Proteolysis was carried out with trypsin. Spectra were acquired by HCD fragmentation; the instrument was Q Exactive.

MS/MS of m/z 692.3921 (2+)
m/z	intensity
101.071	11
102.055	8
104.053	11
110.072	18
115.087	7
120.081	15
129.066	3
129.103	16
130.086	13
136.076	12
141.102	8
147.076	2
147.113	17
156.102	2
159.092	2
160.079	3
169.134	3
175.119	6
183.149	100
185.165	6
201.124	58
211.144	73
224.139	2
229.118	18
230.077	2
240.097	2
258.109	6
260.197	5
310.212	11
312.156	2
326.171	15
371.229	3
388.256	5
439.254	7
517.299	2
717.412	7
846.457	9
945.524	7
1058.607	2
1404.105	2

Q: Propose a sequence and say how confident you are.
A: {"DLPLVESIEQLK": "secure, 99%"}

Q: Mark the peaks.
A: 201.12 a2; 229.12 b2; 147.11 y1; 129.10 y1-H2O; 326.17 b3; 130.09 y1-NH3; 310.21 int PLV; 101.07 Imm-Q; 846.46 y7; 102.06 Imm-E; 945.52 y8; 717.41 y6; 439.25 b4; 260.20 y2; 388.26 y3; 371.23 y3-NH3; 1058.61 y9; 517.30 y4